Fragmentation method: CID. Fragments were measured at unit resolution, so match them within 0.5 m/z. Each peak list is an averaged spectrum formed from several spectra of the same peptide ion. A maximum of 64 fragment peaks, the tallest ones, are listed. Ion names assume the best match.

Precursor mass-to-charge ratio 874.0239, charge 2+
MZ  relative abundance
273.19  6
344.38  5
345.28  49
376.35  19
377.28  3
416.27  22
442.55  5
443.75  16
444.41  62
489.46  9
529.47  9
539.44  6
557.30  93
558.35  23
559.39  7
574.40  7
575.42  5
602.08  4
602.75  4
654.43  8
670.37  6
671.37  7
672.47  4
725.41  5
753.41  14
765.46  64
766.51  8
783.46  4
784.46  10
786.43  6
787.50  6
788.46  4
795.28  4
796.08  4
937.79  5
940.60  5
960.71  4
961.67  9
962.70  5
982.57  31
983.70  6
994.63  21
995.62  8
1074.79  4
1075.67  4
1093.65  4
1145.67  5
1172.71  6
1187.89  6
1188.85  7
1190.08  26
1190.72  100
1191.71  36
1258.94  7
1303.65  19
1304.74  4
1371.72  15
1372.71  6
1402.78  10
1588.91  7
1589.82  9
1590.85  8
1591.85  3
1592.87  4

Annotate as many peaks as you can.
345.28  b1
376.35  y1
377.28  y1 M+1
416.27  a2
444.41  b2
489.46  y2
529.47  a3
539.44  b3-H2O
557.30  b3
558.35  b3 M+1
654.43  b4
725.41  a5
753.41  b5
765.46  y4
766.51  y4 M+1
982.57  b8
983.70  b8 M+1
994.63  y7
995.62  y7 M+1
1075.67  y8-H2O
1093.65  y8
1145.67  b9
1172.71  y9-H2O
1190.72  y9
1191.71  y9 M+1
1258.94  b10
1303.65  y10
1304.74  y10 M+1
1371.72  b11
1372.71  b11 M+1
1402.78  y11

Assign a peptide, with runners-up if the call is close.
(tmt)-DVLPVGGDYLLK(tmt)
Conf.: 0.99

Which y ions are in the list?
y1, y2, y4, y7, y8, y9, y10 and y11.

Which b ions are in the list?
b1, b2, b3, b4, b5, b8, b9, b10 and b11.

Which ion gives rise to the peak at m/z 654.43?
That's b4 at m/z 654.43, in other words the first 4 residues (DVLP), charge 1+.